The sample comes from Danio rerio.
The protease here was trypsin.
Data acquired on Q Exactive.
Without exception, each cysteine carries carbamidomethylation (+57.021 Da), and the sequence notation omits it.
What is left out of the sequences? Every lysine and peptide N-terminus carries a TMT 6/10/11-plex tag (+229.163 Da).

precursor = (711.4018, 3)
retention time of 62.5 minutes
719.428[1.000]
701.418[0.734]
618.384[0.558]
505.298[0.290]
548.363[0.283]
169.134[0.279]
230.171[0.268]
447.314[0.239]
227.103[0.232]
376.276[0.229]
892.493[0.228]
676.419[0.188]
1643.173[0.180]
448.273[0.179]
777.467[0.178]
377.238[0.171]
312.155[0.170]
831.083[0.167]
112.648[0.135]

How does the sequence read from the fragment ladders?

A neutral mass of 2131.184 Da follows from the precursor at m/z 711.4018 with charge 3+.

y series, C-terminal end first, starting from the mass of water plus a proton (19.018):
y1 376.276: +357.258 = K(+229.16)
y2 447.314: +71.038 = A
y3 548.363: +101.049 = T
y4 676.419: +128.056 = Q
y5 777.467: +101.048 = T
y6 892.493: +115.026 = D
Gap from the last y ion to MH+: 1239.70 = a stretch that the mass alone does not identify

Start at 1.007 (a proton) and follow the b series from the N-terminus:
b1 377.238: +376.231 = F with the terminal +229.16
b2 448.273: +71.035 = A
b3 505.298: +57.025 = G
b4 618.384: +113.086 = L/I
b5 719.428: +101.044 = T

Given the precursor mass, the b ion at 719.428 and the y ion at 892.493 break bonds that are 521.28 apart: a stretch that the mass alone does not identify

Partial sequence: FAGLT[521.28 Da]DTQTAK. I and L are not distinguished.

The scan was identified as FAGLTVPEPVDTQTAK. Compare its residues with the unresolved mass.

Gap 521.28 -> VPEPV (521.285)
Whole peptide: calculated 2131.193 Da, measured 2131.184.

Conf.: very high
Assigned peaks: 376.276 y1; 447.314 y2; 548.363 y3; 676.419 y4; 777.467 y5; 892.493 y6; 377.238 b1; 448.273 b2; 505.298 b3; 618.384 b4; 719.428 b5; 701.418 b5-H2O; 227.103 int(PE); 312.155 int(PVD); 230.171 cleaved tag